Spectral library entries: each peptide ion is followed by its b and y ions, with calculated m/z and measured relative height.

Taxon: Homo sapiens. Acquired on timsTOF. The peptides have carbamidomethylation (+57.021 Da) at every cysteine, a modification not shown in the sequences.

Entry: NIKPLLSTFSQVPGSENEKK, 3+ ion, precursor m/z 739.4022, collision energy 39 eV
275.21=46 y2
340.23=72 b6 2+
356.23=12 b3
434.27=55 b8 2+
444.72=90 y8 2+
518.29=31 y4
551.32=41 b10 2+
566.37=17 b5
601.80=59 y11 2+
647.34=27 y5
664.88=47 b12 2+
679.45=28 b6
734.37=23 y6
766.48=27 b7
791.39=33 y7
867.53=26 b8
888.44=100 y8
930.99=51 y17 2+
987.51=30 y9
995.04=34 y18 2+
1101.63=23 b10
1115.57=17 y10
1202.60=22 y11
1229.69=55 b11
1349.67=5 y12

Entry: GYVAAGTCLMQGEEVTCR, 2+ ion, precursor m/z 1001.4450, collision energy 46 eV
221.09=40 b2
320.16=89 b3
335.15=27 y2
391.20=69 b4
436.20=49 y3
462.23=71 b5
519.26=51 b6
535.27=56 y4
620.30=55 b7
664.31=23 y5
793.35=32 y6
850.37=100 y7
893.42=60 b9
978.43=36 y8
1024.46=29 b10
1109.47=25 y9
1152.52=17 b11
1222.56=34 y10
1382.59=51 y11
1540.66=32 y13
1611.69=32 y14

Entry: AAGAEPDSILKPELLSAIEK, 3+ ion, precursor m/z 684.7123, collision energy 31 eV
271.14=51 b4
389.24=33 y3
400.18=55 b5
527.28=18 b11 2+
547.31=24 y5
677.42=58 y12 2+
826.98=73 y15 2+
891.50=40 y16 2+
925.46=37 b10
927.02=100 y17 2+
955.53=75 y18 2+
991.05=40 y19 2+
999.57=16 y9

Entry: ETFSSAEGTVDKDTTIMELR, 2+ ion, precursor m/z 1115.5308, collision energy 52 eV
417.25=62 y3
863.47=100 y7
910.38=13 b9
1106.59=35 y9
1124.47=68 b11
1221.61=52 y10

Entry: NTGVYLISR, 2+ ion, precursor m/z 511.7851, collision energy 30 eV
375.24=29 y3
488.32=50 y4
648.34=24 b6
651.38=54 y5
750.45=12 y6
761.42=24 b7
807.47=100 y7
908.52=29 y8

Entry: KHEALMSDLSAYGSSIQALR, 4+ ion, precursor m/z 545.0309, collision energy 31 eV
266.16=20 b2
288.20=14 y2
355.69=28 b6 2+
359.24=67 y3
395.20=48 b3
399.20=37 b7 2+
466.24=37 b4
487.30=100 y4
513.26=28 b9 2+
556.77=46 b10 2+
579.32=36 b5
592.29=18 b11 2+
600.38=22 y5
633.35=23 y12 2+
687.41=45 y6
710.37=26 b6
734.38=45 y14 2+
774.45=41 y7
797.40=25 b7
831.47=69 y8
912.42=5 b8
994.53=18 y9
1025.51=42 b9
1112.54=5 b10
1152.60=8 y11
1183.58=19 b11

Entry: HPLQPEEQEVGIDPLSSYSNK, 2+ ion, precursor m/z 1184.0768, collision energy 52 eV
235.12=67 b2
476.26=86 b4
573.31=100 b5
598.28=94 y5
685.32=56 y6
895.45=100 y8
1088.50=24 b9
1180.58=57 y11
1244.59=52 b11
1357.67=60 b12

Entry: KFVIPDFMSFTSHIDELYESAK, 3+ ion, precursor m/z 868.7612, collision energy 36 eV
305.18=39 y3
375.24=76 b3
434.22=33 y4
488.32=39 b4
597.29=58 y5
646.31=41 y11 2+
696.84=75 y12 2+
710.37=30 y6
769.38=38 b13 2+
770.37=42 y13 2+
825.92=41 b14 2+
847.47=38 b7
954.44=30 y8
1010.45=44 y17 2+
1058.98=100 y18 2+
1067.53=28 y9
1229.59=70 b21 2+

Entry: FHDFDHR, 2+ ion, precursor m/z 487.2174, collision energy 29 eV
175.12=9 y1
285.13=53 b2
312.18=61 y2
400.16=24 b3
427.20=9 y3
547.23=11 b4
574.27=31 y4
662.26=26 b5
689.30=100 y5
799.32=3 b6
826.36=7 y6

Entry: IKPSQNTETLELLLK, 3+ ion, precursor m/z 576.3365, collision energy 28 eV
260.20=73 y2
364.75=96 y6 2+
373.28=59 y3
385.21=86 b7 2+
415.27=78 y7 2+
449.74=95 b8 2+
486.36=83 y4
530.32=100 y9 2+
554.33=47 b5
615.41=29 y5
621.32=75 b11 2+
651.37=34 y11 2+
668.37=49 b6
728.49=57 y6
734.41=89 b13 2+
743.41=59 y13 2+
769.42=42 b7
807.46=36 y14 2+
829.54=89 y7
898.46=21 b8
958.58=51 y8
999.51=47 b9
1059.63=18 y9

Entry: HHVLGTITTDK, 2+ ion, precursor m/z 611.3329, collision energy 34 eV
262.14=37 y2
275.13=42 b2
363.19=53 y3
374.19=37 b3
464.24=28 y4
487.28=27 b4
577.32=52 y5
645.35=31 b6
678.37=42 y6
735.39=46 y7
758.43=34 b7
848.47=68 y8
859.48=19 b8
947.54=100 y9
960.53=6 b9
1075.55=38 b10
1084.60=35 y10